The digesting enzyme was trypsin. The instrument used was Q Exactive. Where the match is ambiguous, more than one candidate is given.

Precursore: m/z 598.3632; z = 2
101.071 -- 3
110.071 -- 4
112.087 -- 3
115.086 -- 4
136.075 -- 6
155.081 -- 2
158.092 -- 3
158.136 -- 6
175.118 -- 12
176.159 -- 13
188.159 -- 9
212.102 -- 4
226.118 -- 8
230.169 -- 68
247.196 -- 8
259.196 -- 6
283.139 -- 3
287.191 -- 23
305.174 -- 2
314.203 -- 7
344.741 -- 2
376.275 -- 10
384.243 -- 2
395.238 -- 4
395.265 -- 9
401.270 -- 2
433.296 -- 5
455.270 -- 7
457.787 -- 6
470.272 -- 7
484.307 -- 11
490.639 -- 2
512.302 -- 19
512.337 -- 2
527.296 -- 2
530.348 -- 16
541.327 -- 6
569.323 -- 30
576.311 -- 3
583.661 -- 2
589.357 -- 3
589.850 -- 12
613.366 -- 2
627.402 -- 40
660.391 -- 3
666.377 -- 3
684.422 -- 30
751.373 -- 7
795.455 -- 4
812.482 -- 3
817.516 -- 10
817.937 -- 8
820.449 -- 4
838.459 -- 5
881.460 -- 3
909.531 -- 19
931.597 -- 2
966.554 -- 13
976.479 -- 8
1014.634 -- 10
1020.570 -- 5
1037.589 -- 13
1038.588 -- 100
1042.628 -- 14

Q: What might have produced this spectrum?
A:
1) [TMT6plex]-GPQGPPGK[TMT6plex] (0.99)

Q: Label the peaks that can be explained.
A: y1 +K[TMT6plex] at 376.275, y2 +G at 433.296, y3 +P at 530.348, y4 +P at 627.402, y4 2+ at 314.203, y5 +G at 684.422, y6 +Q at 812.482, y7 +P at 909.531, y7 2+ at 455.270, b1 +[TMT6plex]-G at 287.191, b2 +P at 384.243, b3 +Q at 512.302, b4 +G at 569.323, b5 +P at 666.377, b7 +PG at 820.449, y3-H2O at 512.337, y6-NH3 at 795.455, a1 at 259.196, a3 at 484.307, a4 at 541.327, p-H2O 2+ at 589.357, p-NH3 2+ at 589.850, internal-PQG at 283.139, Q immonium at 101.071, intact tag at 230.169